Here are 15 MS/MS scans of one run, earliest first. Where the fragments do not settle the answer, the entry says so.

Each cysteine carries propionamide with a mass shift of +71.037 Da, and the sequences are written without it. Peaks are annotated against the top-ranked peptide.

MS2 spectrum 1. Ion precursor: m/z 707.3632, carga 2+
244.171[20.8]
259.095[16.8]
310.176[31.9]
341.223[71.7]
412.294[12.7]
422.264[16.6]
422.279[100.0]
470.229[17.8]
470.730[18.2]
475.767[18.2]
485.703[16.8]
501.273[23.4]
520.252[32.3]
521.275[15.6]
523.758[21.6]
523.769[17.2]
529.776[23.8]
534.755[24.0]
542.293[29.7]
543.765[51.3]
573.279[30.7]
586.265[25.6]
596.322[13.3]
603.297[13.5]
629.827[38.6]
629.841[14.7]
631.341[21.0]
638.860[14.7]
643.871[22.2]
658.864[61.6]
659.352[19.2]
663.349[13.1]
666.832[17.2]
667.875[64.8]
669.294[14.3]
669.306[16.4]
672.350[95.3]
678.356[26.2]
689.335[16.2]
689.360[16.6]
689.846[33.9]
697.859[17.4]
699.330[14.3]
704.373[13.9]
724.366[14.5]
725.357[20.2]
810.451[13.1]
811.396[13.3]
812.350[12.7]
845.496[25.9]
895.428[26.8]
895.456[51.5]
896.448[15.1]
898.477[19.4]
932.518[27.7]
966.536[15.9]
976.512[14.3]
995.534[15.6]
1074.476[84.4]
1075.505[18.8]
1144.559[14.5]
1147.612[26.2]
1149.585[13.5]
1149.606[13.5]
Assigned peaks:
629.827	y12-H2O^2+
932.518	y9
1147.612	y11
845.496	y8
501.273	y10-H2O^2+
631.341	y6
Likeliest peptide: HQ(+0.98)QSSTLGNSVVR (prob. 20%); alternatively HQQSSTLGNSVVR as its M+1 isotope (prob. 20%); alternatively none of these (prob. 60%)
Precursor neutral mass: 1412.712 Da

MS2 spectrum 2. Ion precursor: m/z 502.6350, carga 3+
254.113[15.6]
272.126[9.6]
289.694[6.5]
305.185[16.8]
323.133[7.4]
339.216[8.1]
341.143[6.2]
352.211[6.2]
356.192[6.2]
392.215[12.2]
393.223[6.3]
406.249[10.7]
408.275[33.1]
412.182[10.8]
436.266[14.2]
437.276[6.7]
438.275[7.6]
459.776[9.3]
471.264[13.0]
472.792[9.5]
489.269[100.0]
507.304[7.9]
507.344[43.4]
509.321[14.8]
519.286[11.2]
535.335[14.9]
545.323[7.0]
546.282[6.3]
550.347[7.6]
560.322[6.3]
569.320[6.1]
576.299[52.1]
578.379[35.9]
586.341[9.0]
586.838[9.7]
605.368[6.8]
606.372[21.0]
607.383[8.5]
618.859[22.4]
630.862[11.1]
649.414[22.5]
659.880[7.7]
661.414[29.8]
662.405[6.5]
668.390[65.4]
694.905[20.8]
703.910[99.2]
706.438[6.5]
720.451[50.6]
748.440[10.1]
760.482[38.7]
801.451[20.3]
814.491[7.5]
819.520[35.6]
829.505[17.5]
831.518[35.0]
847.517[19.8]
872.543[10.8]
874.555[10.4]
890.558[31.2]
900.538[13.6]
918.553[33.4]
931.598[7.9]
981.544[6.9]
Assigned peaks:
489.269	y5
703.910	y14^2+
668.390	y13^2+
576.299	y6
507.344	b5-H2O
618.859	y12^2+
694.905	y14-H2O^2+
801.451	y8
305.185	y3
254.113	int SPS-H2O
509.321	b10^2+
436.266	int VRT(-18.01)P
471.264	y5-H2O
392.215	y4
406.249	int T(-18.01)PPK
272.126	int SPS
339.216	int VRT(-18.01)
659.880	y13-NH3^2+
981.544	y10
560.322	y11-H2O^2+
569.320	y11^2+
Likeliest peptide: VAVVRT(-18.01)PPKSPSSAK (prob. 85%); alternatively none of these (prob. 15%)
Chemical formula: C67H116N20O19
Backbone bonds with an ion: 10 of 14
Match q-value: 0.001
Precursor neutral mass: 1504.883 Da

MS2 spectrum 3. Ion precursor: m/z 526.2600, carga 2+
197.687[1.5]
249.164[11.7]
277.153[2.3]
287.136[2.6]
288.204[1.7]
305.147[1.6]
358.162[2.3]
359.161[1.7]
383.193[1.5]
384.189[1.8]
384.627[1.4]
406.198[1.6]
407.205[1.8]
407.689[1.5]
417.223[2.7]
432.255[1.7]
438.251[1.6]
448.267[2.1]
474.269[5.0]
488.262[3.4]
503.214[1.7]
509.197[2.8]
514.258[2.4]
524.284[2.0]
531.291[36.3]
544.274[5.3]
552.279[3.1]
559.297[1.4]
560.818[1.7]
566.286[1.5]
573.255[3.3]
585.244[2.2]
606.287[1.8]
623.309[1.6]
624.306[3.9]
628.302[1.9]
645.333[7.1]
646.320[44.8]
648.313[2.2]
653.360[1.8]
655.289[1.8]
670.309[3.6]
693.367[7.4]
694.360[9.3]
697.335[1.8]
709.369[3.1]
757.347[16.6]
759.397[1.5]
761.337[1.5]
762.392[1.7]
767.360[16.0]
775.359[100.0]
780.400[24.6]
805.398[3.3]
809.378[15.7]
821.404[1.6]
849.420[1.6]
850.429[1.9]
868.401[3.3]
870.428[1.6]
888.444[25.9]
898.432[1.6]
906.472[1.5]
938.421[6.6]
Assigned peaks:
775.359	y7
646.320	y6
531.291	y5
888.444	y8
757.347	y7-H2O
249.164	a2
474.269	y4
287.136	y2-NH3
514.258	y5-NH3
277.153	b2
358.162	int LED
628.302	y6-H2O
503.214	b4-H2O
406.198	b3
870.428	y8-H2O
Likeliest peptide: YLEDGGLER (prob. 90%)
Chemical formula: C45H70N12O17
Backbone bonds with an ion: 5 of 8
Precursor neutral mass: 1050.505 Da

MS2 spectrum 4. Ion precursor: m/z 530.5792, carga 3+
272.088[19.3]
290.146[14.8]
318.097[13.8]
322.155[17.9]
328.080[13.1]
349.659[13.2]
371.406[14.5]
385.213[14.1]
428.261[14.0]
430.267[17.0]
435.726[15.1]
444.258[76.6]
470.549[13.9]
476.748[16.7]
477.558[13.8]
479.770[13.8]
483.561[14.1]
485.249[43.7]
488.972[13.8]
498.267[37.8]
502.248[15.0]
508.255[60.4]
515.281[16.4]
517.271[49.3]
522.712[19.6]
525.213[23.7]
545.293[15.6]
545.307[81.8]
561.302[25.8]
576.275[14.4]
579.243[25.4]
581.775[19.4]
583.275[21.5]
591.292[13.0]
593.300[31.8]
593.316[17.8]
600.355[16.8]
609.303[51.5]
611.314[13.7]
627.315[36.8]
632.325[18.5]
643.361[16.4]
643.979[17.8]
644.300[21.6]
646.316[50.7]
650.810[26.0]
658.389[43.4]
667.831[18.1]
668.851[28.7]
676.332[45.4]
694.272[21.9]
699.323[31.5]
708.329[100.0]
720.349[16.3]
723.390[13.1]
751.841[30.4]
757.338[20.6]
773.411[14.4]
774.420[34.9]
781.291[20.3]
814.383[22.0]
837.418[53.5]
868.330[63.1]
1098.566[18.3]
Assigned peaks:
708.329	y12^2+
545.307	y5-CH4SO
444.258	y4-CH4SO
868.330	b8
508.255	y4
837.418	y7
609.303	y5
676.332	y12-CH4SO^2+
658.389	y6-CH4SO
593.300	y10^2+
699.323	y12-H2O^2+
751.841	y13^2+
650.810	y11^2+
561.302	y10-CH4SO^2+
272.088	b3-H2O
322.155	y2
773.411	y7-CH4SO
591.292	y5-H2O
Likeliest peptide: SSDDYGKDLTSVM(+15.99)R (prob. 99%)
Chemical formula: C64H104N18O27S
Backbone bonds with an ion: 9 of 13
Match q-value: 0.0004
Precursor neutral mass: 1588.716 Da

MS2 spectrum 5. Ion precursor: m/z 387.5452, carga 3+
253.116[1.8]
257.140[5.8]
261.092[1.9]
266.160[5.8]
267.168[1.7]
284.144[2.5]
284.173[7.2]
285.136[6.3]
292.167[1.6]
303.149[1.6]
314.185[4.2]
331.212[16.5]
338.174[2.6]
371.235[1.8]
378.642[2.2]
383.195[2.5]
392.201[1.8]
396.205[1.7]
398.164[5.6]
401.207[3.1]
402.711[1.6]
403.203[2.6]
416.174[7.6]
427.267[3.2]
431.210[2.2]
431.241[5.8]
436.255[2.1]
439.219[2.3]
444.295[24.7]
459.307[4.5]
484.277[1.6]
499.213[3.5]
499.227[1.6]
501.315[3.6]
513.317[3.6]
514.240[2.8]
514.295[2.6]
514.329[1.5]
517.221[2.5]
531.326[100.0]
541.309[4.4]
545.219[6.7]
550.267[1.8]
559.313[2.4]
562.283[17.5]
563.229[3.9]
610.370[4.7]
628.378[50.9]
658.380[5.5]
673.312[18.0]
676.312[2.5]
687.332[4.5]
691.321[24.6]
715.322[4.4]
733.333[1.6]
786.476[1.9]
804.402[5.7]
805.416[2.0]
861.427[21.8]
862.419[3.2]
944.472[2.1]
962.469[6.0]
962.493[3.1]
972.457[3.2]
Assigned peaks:
691.321	y5
861.427	y7
673.312	y5-H2O
562.283	y4
416.174	int MFH
284.173	y2
545.219	int EMFH
962.469	y8
431.241	y3
266.160	y2-H2O
804.402	y6
431.210	y7^2+
944.472	y8-H2O
402.711	y6^2+
Likeliest peptide: VVTGIEMFHK (prob. 99%)
Chemical formula: C53H85N13O14S
Backbone bonds with an ion: 7 of 9
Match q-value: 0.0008
Precursor neutral mass: 1159.614 Da

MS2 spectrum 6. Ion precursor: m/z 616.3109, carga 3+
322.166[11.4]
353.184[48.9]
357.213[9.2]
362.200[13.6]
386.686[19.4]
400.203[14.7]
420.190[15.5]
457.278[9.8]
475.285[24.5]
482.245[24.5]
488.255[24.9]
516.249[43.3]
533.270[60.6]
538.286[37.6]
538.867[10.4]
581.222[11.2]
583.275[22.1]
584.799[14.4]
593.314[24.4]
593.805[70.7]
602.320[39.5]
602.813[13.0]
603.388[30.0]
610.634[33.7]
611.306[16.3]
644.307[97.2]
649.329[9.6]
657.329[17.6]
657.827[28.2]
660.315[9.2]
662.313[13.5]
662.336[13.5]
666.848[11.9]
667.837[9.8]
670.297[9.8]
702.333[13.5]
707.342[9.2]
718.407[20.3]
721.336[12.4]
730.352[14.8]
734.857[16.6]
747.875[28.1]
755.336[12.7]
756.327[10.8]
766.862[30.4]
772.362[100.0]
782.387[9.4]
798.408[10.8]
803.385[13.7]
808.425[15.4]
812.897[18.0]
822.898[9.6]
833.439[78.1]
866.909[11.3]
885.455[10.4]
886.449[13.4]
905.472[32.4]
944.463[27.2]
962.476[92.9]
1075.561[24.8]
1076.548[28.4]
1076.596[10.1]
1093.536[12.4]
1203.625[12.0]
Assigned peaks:
772.362	b6
644.307	b5
962.476	y8
833.439	y7
593.805	y10-NH3^2+
533.270	int YQQL
353.184	b3
516.249	b4
602.320	y10^2+
538.286	y9^2+
610.634	parent-NH3^3+
603.388	y5
657.827	y11-NH3^2+
747.875	y12^2+
944.463	y8-H2O
488.255	a4
1075.561	y9
475.285	y4
593.314	y10-H2O^2+
718.407	y6
657.329	y11-H2O^2+
734.857	b12-NH3^2+
420.190	int YQQ
803.385	y13^2+
362.200	y3
755.336	b6-NH3
1203.625	y10
885.455	b7
457.278	y4-H2O
357.213	int DKL
Likeliest peptide: QLE(-18.01)YQQLEDDKLSQK (prob. 90%)
Chemical formula: C80H127N21O29
Backbone bonds with an ion: 11 of 14
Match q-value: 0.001
Precursor neutral mass: 1845.911 Da

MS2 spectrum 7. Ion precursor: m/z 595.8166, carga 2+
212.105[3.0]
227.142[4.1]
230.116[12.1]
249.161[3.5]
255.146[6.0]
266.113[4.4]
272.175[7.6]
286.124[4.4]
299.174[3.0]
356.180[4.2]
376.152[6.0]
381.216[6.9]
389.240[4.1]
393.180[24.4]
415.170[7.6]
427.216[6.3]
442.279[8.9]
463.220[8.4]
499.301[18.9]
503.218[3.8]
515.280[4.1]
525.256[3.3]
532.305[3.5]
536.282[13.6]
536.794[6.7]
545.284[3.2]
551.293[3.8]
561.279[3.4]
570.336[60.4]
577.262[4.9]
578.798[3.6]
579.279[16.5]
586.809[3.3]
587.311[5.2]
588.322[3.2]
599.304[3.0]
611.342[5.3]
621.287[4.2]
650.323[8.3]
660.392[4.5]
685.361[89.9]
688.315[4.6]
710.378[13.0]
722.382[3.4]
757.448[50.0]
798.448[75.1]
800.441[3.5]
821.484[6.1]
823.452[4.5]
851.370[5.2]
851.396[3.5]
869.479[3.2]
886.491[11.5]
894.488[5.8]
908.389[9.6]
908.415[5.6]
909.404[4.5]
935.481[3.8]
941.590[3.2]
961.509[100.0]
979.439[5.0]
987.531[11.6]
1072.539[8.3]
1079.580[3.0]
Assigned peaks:
961.509	y9
685.361	y7
798.448	y8
570.336	y6
393.180	b3
499.301	y5
536.282	y10-H2O^2+
230.116	b2
442.279	y4
463.220	int YLDA
1072.539	y10-NH3
272.175	y2
376.152	b3-NH3
255.146	y2-NH3
621.287	b5
586.809	parent-H2O^2+
545.284	y10^2+
212.105	b2-H2O
299.174	int AGGI
Likeliest peptide: TQYLDAGGIPR (prob. 99%)
Chemical formula: C52H83N15O17
Backbone bonds with an ion: 8 of 10
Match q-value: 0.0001
Precursor neutral mass: 1189.619 Da

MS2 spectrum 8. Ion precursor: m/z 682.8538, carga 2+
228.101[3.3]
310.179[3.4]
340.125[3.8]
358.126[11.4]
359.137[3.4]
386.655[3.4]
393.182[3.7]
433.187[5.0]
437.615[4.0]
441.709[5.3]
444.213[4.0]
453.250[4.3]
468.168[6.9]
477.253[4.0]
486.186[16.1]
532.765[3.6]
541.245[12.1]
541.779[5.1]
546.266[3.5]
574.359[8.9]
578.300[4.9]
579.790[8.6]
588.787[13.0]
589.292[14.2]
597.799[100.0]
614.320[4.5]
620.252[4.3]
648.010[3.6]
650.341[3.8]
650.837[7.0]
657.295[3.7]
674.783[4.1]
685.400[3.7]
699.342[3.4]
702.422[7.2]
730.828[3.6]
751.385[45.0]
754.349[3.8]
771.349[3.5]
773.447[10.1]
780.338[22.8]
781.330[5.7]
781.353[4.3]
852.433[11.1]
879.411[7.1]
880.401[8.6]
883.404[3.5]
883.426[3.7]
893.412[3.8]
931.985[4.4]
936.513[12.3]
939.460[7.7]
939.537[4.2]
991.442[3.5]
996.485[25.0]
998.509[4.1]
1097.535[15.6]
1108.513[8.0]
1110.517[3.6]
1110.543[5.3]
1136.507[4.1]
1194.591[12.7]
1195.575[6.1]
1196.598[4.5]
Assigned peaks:
597.799	y11^2+
751.385	y6
996.485	y9
1097.535	y10
589.292	y11-NH3^2+
588.787	y11-H2O^2+
1194.591	y11
541.245	y4
852.433	y7
939.460	y8
614.320	b7
444.213	int PTGST
310.179	y2
Likeliest peptide: GLPTGSTPLGCYK (prob. 99%)
Chemical formula: C60H97N15O19S
Backbone bonds with an ion: 8 of 12
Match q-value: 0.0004
Precursor neutral mass: 1363.693 Da

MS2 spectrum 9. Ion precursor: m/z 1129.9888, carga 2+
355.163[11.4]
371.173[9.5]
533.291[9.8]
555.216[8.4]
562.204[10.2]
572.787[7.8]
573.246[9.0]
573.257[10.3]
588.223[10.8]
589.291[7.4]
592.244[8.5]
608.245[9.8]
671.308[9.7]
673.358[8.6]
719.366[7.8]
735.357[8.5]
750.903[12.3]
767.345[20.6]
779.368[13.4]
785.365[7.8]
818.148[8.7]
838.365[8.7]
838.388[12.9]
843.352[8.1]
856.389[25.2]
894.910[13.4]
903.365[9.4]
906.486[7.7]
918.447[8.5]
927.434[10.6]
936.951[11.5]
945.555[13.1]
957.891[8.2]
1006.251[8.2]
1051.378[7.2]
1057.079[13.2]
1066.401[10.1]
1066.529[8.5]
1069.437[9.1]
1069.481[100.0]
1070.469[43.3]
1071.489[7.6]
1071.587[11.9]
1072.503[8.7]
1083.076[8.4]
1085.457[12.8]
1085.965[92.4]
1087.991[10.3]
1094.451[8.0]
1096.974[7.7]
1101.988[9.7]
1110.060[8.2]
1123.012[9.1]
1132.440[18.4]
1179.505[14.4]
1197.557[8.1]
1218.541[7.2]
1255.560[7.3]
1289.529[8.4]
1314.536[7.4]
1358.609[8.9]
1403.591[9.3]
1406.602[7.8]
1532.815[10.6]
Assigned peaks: -
Likeliest peptide: unknown
Precursor neutral mass: 2257.963 Da

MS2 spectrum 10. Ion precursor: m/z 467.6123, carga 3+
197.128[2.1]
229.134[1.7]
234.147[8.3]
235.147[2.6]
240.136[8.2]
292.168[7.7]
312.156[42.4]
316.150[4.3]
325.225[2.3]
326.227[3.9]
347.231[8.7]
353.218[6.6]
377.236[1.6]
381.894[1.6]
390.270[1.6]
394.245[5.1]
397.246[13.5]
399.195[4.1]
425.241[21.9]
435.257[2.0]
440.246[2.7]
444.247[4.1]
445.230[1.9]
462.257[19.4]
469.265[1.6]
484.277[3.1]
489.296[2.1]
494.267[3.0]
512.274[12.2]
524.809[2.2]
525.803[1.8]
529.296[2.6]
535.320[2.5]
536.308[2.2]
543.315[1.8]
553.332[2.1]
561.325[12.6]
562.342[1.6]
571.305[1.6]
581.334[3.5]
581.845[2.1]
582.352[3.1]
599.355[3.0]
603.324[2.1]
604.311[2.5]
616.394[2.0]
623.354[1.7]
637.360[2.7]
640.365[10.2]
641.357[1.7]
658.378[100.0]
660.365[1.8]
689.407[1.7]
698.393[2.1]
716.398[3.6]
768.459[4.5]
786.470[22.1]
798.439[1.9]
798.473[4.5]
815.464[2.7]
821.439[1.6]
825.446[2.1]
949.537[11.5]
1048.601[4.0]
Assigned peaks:
462.257	y4
561.325	y5
347.231	y3
234.147	y2
444.247	y4-H2O
445.230	y4-NH3
543.315	y5-H2O
689.407	y6
Likeliest peptide: VQIQN(+0.98)KKVDISK (prob. 25%); alternatively VQ(+0.98)IQNKKVDISK (prob. 20%); alternatively VQIQNKKVDISK as its M+1 isotope (prob. 5%); alternatively VQIQ(+0.98)NKKVDISK (prob. 5%); alternatively none of these (prob. 45%)
Precursor neutral mass: 1399.815 Da

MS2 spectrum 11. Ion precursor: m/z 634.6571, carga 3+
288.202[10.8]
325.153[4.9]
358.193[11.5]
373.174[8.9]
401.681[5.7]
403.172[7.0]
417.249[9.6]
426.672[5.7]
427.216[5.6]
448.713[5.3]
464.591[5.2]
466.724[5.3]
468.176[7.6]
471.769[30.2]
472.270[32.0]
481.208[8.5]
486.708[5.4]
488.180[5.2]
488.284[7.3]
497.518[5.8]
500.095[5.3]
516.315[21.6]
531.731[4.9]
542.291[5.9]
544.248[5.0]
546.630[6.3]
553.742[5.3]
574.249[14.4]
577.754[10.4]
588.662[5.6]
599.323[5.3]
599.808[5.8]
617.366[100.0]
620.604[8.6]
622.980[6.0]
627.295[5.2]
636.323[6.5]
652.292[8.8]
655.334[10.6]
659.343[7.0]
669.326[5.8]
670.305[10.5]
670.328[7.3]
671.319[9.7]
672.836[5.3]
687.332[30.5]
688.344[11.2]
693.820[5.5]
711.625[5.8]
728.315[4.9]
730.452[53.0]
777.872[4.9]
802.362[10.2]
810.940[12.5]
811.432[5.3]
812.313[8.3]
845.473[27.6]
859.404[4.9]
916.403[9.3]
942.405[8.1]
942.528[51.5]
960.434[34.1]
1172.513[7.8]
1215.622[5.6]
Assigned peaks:
617.366	y5
730.452	y6
942.528	y8
960.434	b9
472.270	y8^2+ 13C
687.332	b6
471.769	y8^2+
845.473	y7
516.315	y4
574.249	b5
288.202	y2
655.334	int PDITVE
670.305	b6-NH3
577.754	b11-H2O^2+
802.362	b7
417.249	y3
373.174	b3
942.405	b9-H2O
1172.513	b11
659.343	a6
542.291	y10-NH3^2+
599.808	y11-NH3^2+
669.326	b6-H2O
401.681	b7^2+
1215.622	y11
693.820	b13^2+
Likeliest peptide: KDENSIN(+0.98)GTPDITVEIR (prob. 99%)
Chemical formula: C79H132N22O32
Backbone bonds with an ion: 11 of 16
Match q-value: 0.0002
Precursor neutral mass: 1900.949 Da

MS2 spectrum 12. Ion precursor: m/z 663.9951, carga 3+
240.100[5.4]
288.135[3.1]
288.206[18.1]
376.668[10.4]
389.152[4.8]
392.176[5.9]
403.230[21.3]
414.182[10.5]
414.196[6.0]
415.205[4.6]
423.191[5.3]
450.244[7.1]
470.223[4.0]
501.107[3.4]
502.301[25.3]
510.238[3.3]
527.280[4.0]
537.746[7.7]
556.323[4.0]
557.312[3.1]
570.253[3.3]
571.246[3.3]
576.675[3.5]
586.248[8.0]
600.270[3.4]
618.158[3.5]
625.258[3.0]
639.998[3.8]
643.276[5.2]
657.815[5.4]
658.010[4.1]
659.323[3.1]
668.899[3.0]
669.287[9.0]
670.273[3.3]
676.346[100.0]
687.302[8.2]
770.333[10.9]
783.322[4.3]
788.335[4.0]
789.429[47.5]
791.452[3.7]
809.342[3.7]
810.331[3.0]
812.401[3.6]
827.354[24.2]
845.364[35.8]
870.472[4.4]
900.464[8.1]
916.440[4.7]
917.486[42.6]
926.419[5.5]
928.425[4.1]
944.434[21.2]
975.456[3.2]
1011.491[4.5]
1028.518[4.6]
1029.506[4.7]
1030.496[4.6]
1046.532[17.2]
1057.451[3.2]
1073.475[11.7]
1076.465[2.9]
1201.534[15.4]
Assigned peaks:
676.346	y5
789.429	y6
917.486	y7
845.364	b9
502.301	y4
827.354	b9-H2O
403.230	y3
944.434	b10
288.206	y2
1046.532	y8
1201.534	b12
1073.475	b11
770.333	b8-H2O
669.287	b7-H2O
687.302	b7
900.464	y7-NH3
586.248	b6
450.244	y7-H2O^2+
414.196	b4
926.419	b10-H2O
389.152	int CVD
916.440	a10
1029.506	y8-NH3
1028.518	y8-H2O
788.335	b8
670.273	b7-NH3
659.323	y5-NH3
Likeliest peptide: SPQTN(+0.98)GTTGVEQICVDIR (prob. 98%)
Chemical formula: C81H136N24O32S
Backbone bonds with an ion: 12 of 17
Precursor neutral mass: 1988.963 Da

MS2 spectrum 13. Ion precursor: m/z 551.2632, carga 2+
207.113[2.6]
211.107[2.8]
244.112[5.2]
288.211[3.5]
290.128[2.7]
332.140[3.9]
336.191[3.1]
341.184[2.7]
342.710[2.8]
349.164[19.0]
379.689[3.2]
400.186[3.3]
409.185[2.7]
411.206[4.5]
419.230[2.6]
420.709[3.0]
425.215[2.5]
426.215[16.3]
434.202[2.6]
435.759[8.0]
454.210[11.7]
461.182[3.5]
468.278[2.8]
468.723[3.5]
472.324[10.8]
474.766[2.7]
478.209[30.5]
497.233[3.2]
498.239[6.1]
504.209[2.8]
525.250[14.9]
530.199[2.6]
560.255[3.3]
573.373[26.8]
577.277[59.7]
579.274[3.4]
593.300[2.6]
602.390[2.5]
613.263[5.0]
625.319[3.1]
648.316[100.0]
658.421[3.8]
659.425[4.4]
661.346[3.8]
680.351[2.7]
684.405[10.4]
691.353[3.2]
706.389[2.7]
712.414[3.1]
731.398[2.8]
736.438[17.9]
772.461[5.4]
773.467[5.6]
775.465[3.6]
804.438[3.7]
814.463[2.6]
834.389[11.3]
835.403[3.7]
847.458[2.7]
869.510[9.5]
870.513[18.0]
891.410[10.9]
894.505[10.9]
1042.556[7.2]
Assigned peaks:
648.316	y5
577.277	y4
478.209	y3
349.164	y2
426.215	a4
525.250	b5
454.210	b4
834.389	y6
891.410	y7
332.140	y2-NH3
461.182	y3-NH3
560.255	y4-NH3
211.107	b2
409.185	y6-NH3^2+
Likeliest peptide: IN(-17.03)GWAVECR (prob. 75%); alternatively none of these (prob. 25%)
Precursor neutral mass: 1100.512 Da

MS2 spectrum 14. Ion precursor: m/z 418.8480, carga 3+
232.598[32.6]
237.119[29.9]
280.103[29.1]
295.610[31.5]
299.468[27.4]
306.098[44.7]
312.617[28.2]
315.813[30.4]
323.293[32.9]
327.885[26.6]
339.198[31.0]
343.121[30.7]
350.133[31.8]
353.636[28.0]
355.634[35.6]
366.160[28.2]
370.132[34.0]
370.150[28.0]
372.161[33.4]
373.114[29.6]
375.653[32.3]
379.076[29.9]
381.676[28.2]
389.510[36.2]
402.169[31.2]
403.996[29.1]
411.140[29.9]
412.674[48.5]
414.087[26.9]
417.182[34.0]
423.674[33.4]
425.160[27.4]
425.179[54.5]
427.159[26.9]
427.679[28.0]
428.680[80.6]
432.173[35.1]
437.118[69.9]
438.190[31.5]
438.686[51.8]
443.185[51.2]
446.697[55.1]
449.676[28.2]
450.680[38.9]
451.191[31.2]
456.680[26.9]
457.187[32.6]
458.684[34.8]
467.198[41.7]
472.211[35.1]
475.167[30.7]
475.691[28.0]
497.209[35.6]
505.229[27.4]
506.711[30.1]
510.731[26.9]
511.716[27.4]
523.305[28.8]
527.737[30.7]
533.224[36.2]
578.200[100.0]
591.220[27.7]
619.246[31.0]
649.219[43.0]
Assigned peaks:
511.716	y10^2+
Likeliest peptide: SGSGSESTGAEER as its M+1 isotope (prob. 60%); alternatively none of these (prob. 40%)
Precursor neutral mass: 1253.522 Da (M+1 peak)

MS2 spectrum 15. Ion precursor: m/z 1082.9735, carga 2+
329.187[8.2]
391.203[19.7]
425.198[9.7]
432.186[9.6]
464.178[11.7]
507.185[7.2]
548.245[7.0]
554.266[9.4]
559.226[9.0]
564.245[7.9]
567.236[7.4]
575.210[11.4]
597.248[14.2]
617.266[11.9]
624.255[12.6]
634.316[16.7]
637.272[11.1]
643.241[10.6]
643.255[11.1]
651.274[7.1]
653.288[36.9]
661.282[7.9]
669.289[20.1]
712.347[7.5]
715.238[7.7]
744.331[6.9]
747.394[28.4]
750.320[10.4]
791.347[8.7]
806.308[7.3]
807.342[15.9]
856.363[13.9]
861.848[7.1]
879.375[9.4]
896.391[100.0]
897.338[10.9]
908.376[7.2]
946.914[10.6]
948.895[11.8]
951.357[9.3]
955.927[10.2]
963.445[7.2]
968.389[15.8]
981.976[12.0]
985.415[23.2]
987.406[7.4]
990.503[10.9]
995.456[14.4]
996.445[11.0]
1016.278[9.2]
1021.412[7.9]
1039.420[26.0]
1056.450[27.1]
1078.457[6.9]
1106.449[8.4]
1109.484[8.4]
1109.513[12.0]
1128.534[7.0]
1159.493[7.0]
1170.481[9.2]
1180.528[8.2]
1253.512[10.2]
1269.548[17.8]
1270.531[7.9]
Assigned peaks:
896.391	y8
653.288	y6
1056.450	b9
1039.420	b9-NH3
985.415	b8
669.289	b5
391.203	b3
1269.548	b11
968.389	b8-NH3
995.456	y9
1109.513	y10
897.338	b7-NH3
425.198	y4
554.266	b4
879.375	y8-NH3
1170.481	b10
1180.528	y11
651.274	b5-H2O
Likeliest peptide: INYYDMNAANVGWNNSTFA (prob. 99%)
Chemical formula: C96H133N25O31S
Backbone bonds with an ion: 9 of 18
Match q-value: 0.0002
Precursor neutral mass: 2163.932 Da

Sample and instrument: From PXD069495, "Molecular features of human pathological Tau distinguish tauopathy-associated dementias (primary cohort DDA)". The sample originates from Homo sapiens. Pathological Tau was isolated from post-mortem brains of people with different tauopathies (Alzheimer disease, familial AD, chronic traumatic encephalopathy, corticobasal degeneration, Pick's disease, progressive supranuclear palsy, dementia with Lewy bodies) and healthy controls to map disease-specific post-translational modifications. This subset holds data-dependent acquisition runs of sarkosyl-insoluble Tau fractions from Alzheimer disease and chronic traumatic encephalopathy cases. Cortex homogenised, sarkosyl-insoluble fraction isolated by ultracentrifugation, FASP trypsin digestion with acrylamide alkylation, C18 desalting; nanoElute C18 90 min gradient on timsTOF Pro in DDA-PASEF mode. Conditions of this sample: material: cerebral cortex; clinical group: Alzheimer disease; extract: sarkosyl-insoluble fraction. Peptides were generated by digestion with trypsin. The mass spectrometer was timsTOF Pro.